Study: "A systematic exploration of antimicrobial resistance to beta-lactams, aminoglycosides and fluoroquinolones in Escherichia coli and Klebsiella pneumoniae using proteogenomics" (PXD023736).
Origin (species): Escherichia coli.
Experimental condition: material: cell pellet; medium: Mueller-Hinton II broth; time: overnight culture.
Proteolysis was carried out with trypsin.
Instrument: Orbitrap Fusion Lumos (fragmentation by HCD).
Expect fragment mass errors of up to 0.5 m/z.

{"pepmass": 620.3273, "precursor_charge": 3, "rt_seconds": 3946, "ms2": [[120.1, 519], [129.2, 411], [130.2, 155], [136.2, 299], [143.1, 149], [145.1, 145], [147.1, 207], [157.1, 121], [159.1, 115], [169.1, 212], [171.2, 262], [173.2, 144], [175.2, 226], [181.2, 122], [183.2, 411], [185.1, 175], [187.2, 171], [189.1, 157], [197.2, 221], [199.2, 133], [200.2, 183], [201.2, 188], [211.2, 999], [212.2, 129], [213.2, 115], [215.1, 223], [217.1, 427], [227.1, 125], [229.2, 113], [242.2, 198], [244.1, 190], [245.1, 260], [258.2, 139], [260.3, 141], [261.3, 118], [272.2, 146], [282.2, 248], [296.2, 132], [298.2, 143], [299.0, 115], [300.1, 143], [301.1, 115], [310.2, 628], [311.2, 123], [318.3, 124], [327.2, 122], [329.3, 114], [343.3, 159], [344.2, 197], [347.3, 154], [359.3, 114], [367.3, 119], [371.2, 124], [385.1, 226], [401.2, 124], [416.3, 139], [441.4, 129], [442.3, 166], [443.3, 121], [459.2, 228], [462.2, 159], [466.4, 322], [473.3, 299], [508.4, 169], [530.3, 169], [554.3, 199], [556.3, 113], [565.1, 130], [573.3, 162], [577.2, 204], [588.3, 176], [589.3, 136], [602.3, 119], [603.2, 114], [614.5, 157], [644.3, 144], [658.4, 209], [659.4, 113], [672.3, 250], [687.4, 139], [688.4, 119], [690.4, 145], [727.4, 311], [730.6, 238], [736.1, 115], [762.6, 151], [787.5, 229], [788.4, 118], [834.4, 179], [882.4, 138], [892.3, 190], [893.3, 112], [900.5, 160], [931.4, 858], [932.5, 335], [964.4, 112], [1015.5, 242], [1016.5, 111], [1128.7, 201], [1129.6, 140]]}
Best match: TDTAQDVLDIEKEILR
ID confidence: 99%
Mods: none; Elemental formula: C79H135N21O30; Precursor error: -4.5 ppm; Matched intensity: 17%; Bonds covered: 11 of 15; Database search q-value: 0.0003; Taxon: Escherichia coli; Neutral mass: 1857.960 Da; Stretches of unproven order: T1-D2, Q5-V7
Peaks accounted for:
  157.1 y1-H2O
  175.2 y1
  189.1 a2
  217.1 b2
  300.1 b3-H2O
  318.3 b3
  401.2 y3
  508.4 y8^2+
  530.3 y4
  565.1 y9^2+
  658.4 y5
  659.4 y5 M+1
  736.1 y12^2+
  787.5 y6
  788.4 y6 M+1
  900.5 y7
  1015.5 y8
  1016.5 y8 M+1
  1128.7 y9
  1129.6 y9 M+1